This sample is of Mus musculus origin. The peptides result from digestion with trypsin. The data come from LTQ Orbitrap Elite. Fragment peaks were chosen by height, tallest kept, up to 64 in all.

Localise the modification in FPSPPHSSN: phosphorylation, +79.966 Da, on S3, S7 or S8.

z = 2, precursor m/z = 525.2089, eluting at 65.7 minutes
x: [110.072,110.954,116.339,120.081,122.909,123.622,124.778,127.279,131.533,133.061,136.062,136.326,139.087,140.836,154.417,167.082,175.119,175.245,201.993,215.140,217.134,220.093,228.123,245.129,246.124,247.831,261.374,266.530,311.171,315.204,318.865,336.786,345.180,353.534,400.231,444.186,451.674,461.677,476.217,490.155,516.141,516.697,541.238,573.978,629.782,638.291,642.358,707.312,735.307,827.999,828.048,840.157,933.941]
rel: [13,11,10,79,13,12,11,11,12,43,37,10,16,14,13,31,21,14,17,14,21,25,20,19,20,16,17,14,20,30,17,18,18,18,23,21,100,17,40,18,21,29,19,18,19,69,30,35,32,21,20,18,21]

The modification lies on S3, hence FPS(ph)PPHSSN. The observation of y4 at 444.186, y5 at 541.238 and y6 at 638.291 is consistent with S3 and inconsistent with S7. The modification must be on S3, not on S8, to fit y2 at 220.093, y4 at 444.186 and y6 at 638.291.

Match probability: 99%
Fragment assignments:
451.674	y8^2
120.081	Imm-F
638.291	y6
133.061	y1
476.217	parent-H3PO4^2
707.312	y7-H3PO4
516.697	parent-NH3^2
220.093	y2
444.186	y4
217.134	a2
245.129	b2
541.238	y5
110.072	Imm-H